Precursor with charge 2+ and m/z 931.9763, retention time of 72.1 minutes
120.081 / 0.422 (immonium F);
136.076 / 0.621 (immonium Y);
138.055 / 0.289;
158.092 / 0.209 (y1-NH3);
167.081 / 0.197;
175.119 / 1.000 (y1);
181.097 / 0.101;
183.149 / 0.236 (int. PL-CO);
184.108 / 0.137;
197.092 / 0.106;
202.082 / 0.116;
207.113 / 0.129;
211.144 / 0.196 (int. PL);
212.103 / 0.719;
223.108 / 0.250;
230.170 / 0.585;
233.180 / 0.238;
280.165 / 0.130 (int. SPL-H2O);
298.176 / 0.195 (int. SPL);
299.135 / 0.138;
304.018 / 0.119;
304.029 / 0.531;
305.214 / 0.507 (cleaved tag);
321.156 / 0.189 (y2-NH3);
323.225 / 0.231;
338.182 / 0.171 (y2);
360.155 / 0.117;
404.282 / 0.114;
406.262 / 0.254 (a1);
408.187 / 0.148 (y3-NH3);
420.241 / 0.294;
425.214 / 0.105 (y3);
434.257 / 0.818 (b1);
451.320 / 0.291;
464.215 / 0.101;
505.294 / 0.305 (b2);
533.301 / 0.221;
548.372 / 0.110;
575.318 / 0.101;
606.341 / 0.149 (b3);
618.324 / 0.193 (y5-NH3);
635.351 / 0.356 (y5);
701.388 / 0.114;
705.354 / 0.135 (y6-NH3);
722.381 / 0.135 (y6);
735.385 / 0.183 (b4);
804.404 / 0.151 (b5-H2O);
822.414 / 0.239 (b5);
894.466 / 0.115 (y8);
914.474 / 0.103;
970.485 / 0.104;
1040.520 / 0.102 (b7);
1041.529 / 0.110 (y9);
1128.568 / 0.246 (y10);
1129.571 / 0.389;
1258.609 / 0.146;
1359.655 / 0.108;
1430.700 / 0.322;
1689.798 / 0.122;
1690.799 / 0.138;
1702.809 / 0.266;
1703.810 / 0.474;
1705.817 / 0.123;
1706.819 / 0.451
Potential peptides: {"(tmtpro)-EATESFATSPLSYR": 0.99}
Explained intensity: 48%; Cleavages seen: 12 of 13; Source protein: Pyruvate kinase PKLR (Pklr, P12928); Position in protein: 136-149; Species: Rattus norvegicus; Measured neutral mass: 1861.938 Da; Stretches of unproven order: P10-L11

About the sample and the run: The origin of the sample is Rattus norvegicus. Sample conditions: strain: Wistar (RjHan:WI), male; material: liver; fraction: 2. Digestion protease: trypsin. Which instrument and fragmentation? Q Exactive HF and HCD.